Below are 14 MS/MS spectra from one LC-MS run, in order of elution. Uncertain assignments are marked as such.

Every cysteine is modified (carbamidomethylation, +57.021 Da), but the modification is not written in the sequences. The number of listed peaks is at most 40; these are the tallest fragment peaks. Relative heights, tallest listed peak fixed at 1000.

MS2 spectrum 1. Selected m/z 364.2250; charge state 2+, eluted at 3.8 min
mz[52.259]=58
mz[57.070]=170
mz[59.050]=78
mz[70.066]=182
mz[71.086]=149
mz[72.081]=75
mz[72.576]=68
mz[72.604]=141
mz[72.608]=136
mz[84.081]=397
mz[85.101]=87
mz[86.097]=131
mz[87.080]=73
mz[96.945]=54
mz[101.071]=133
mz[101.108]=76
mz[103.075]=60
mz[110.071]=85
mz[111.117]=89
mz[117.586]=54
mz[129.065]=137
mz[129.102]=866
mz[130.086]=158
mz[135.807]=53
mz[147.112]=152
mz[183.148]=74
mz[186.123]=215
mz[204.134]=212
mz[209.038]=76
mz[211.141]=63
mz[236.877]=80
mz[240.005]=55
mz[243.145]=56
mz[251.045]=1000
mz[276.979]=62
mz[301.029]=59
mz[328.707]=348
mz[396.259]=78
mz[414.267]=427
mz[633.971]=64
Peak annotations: nothing assigned
Hits: no confident match

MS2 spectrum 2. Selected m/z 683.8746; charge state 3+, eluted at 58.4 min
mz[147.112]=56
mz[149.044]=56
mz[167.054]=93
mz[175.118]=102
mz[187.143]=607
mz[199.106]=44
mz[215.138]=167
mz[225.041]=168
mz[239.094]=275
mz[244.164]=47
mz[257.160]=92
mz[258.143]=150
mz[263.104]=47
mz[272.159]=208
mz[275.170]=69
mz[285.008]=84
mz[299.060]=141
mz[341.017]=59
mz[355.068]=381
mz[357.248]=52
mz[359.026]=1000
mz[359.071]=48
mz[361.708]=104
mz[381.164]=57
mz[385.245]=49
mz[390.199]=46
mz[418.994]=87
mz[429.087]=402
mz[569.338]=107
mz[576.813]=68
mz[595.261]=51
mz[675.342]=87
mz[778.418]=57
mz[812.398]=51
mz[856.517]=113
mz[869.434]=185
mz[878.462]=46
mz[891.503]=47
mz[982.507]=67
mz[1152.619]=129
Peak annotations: nothing assigned
Hits: no reliable match
A peptide near this m/z would explain some peaks: TIGLIGHWVDQK, 2+, precursor 683.87. Ions: y1 147.112, b2 215.138, b3 272.159, y2 275.170, b4 385.245, y3 390.199, y5 675.342, y8 982.507, y10 1152.619

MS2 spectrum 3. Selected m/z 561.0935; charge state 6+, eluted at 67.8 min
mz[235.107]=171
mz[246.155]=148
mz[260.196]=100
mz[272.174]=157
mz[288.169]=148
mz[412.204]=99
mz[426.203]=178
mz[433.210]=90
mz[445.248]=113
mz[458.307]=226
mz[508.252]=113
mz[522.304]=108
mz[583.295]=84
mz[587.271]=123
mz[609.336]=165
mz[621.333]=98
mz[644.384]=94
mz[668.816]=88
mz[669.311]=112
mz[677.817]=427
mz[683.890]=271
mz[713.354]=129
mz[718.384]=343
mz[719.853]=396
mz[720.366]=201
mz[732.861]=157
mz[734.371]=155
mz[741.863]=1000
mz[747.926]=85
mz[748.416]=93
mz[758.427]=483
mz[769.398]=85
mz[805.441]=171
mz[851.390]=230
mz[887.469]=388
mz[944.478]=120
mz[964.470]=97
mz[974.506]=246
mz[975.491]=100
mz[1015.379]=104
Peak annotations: nothing assigned
Hits: not identified

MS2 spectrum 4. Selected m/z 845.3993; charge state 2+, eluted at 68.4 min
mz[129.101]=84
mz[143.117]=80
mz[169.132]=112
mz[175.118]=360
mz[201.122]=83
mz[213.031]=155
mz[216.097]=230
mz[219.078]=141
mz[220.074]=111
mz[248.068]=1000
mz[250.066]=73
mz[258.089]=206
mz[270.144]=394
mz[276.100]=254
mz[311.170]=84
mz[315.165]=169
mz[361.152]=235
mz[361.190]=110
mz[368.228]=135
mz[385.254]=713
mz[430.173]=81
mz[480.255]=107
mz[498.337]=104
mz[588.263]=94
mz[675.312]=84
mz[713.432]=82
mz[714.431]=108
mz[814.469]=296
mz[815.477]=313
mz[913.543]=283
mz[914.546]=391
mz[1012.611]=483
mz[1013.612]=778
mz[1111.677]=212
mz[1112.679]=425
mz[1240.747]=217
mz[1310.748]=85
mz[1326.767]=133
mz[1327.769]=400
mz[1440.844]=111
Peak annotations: nothing assigned
Hits: no reliable match
A peptide near this m/z would explain some peaks: SCISQVVVTNTIPLR, 2+, precursor 843.96. Ions: y1 175.118, b2 248.068, b3 361.152, y3 385.254, y4 498.337, b6 675.312, y6 713.432, y8 913.543, y9 1012.611, y10 1111.677, y12 1326.767

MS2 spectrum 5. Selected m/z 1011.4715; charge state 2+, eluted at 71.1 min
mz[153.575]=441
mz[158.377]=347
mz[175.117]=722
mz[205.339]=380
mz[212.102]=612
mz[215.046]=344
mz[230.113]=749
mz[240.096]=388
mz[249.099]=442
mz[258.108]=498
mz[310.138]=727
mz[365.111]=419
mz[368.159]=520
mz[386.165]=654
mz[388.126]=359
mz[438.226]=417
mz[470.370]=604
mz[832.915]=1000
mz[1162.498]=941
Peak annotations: nothing assigned
Hits: none found

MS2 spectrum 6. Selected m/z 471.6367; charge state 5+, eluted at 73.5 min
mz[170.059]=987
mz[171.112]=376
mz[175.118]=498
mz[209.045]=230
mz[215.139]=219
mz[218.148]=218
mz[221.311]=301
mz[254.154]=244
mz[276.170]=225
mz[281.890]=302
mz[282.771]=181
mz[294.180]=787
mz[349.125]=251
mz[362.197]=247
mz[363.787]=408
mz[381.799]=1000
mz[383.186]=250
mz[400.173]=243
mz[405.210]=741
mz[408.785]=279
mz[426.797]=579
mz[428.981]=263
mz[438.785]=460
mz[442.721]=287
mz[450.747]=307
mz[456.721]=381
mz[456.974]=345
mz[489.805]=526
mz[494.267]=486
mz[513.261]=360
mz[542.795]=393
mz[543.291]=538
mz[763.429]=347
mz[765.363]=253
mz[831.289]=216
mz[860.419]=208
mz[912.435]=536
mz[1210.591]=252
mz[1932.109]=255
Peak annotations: nothing assigned
Hits: none found

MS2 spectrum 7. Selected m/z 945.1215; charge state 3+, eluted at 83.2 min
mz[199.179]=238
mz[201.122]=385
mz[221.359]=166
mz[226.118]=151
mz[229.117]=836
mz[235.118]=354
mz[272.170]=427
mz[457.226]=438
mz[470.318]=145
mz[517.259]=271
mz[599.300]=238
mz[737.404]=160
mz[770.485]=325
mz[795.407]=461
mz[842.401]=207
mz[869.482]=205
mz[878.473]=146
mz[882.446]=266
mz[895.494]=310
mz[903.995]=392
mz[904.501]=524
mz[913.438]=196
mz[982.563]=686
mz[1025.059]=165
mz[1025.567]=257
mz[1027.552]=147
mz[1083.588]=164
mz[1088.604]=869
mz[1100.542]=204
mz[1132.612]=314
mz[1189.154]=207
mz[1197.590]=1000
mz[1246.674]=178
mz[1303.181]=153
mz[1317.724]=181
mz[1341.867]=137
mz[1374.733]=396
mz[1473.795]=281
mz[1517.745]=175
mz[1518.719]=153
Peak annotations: nothing assigned
Hits: unidentified

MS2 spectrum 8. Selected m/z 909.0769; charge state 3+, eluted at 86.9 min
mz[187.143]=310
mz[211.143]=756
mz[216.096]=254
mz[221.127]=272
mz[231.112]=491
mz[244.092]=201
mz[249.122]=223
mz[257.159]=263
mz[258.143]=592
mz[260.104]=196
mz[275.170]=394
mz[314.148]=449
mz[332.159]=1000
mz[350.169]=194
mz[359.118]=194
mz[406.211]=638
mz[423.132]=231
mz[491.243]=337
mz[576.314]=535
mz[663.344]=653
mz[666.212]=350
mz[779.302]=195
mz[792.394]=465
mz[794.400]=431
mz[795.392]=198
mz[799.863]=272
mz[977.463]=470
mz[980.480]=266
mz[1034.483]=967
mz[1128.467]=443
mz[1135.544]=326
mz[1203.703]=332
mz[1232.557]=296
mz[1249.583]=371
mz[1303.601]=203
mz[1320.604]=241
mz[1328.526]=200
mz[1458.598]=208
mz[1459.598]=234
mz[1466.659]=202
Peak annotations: nothing assigned
Hits: no confident match

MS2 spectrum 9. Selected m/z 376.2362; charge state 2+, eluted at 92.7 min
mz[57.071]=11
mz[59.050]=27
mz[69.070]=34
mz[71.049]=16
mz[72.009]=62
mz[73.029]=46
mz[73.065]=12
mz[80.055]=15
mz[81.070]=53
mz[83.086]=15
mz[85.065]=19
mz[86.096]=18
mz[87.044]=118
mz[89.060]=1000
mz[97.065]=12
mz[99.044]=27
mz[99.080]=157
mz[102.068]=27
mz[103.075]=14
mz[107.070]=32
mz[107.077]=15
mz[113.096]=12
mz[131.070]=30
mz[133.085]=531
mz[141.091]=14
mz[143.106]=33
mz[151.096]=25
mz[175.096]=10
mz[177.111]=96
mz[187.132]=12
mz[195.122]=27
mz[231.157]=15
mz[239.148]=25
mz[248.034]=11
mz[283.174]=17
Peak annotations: nothing assigned
Hits: unassigned

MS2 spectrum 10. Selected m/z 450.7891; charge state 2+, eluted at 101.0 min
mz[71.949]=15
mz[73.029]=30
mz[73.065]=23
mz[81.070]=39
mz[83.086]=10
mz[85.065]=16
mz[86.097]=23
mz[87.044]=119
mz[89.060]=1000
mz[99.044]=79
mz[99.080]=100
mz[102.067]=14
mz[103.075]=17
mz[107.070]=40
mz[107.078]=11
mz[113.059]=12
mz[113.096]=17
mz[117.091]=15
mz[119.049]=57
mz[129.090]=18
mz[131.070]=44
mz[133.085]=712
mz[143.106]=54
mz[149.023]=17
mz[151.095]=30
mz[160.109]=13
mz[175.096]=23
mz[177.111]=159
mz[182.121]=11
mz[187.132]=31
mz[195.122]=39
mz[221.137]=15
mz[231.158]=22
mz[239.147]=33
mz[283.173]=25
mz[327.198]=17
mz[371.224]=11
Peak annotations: nothing assigned
Hits: none found

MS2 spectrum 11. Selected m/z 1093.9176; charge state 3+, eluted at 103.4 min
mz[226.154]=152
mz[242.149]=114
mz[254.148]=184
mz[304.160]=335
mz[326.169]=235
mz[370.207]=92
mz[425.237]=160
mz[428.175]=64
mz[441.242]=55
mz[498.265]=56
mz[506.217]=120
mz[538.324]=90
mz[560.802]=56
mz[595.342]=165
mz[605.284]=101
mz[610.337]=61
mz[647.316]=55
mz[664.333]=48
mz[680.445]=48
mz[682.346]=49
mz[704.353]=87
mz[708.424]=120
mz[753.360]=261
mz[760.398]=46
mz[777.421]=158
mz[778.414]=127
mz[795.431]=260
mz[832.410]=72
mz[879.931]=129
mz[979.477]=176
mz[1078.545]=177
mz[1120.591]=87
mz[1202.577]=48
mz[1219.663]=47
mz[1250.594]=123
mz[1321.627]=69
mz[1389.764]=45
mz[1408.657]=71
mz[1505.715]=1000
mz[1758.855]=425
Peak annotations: nothing assigned
Hits: unidentified

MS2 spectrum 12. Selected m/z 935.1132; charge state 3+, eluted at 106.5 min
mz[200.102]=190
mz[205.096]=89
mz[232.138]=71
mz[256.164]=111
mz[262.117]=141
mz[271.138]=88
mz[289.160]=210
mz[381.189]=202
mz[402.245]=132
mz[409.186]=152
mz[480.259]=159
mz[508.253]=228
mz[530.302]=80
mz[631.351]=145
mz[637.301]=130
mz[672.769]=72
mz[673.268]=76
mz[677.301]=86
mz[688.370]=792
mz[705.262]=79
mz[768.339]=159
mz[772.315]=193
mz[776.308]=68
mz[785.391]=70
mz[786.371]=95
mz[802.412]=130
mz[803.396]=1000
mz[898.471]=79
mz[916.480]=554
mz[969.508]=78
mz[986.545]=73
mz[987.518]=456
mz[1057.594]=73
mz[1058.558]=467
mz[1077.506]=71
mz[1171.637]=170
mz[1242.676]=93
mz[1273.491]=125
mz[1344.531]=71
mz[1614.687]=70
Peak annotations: nothing assigned
Hits: unassigned

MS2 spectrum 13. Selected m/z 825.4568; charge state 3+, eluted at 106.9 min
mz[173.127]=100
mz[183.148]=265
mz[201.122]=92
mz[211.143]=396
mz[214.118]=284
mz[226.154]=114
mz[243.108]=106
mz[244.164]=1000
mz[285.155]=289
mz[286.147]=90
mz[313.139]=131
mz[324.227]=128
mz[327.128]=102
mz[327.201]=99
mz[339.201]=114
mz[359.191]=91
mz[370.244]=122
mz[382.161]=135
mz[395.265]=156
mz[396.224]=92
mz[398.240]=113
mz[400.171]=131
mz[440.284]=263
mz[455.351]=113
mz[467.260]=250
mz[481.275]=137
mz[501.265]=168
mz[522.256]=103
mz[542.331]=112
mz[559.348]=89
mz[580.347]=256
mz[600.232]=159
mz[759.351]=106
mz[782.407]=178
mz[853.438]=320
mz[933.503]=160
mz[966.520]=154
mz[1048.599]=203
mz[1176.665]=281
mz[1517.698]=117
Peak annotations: nothing assigned
Hits: unidentified

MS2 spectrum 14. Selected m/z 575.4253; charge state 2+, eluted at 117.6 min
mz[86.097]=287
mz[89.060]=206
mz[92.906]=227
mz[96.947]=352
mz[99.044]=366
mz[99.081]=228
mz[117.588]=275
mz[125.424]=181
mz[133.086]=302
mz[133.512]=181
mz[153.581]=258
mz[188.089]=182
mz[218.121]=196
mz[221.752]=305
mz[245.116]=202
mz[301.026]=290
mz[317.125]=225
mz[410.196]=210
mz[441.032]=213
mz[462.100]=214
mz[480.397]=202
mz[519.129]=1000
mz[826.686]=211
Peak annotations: nothing assigned
Hits: no reliable match

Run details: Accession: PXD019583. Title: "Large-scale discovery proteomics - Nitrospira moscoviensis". The biological material was derived from Nitrospira moscoviensis. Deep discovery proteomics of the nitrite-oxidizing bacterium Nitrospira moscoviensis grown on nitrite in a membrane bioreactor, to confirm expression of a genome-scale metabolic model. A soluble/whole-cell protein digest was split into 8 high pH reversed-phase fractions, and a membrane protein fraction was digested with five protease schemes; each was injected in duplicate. Protein cleavage by trypsin. The measurements were made on Q Exactive.